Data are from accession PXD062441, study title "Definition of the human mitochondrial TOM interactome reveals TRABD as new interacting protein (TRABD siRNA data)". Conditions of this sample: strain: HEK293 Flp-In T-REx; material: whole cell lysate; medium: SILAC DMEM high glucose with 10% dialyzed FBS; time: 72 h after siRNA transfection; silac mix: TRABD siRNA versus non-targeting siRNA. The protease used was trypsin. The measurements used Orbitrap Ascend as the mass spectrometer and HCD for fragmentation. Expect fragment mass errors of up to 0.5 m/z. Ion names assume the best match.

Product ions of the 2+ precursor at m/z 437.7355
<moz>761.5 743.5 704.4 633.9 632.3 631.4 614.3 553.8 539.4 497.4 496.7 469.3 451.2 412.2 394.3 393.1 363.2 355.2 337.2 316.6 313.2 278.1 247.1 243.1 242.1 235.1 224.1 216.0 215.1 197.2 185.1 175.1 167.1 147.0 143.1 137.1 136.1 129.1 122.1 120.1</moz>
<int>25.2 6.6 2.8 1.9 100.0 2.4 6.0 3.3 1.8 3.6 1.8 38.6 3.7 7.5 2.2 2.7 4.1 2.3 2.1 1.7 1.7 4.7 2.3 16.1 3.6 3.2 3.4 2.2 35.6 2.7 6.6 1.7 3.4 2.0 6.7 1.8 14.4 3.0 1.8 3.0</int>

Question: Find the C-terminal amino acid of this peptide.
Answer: R, that is, arginine.

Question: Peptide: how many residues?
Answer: A total of 8 residues.

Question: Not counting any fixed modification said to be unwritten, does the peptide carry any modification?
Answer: Yep: a heavy SILAC label on R8.

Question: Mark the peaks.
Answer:
136.1 Imm-Y
167.1 y1-H2O
185.1 y1
215.1 a2
224.1 y2-H2O
242.1 y2
243.1 b2
337.2 y3-H2O
355.2 y3
412.2 y4
469.3 y5
614.3 y6-H2O
632.3 y6
743.5 y7-H2O
761.5 y7

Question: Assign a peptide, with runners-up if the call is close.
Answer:
1) LEYGGLGR(+10.01), 99%

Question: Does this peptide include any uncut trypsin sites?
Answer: Missed cleavages: none.

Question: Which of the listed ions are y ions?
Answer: y1, y2, y3, y4, y5, y6 and y7.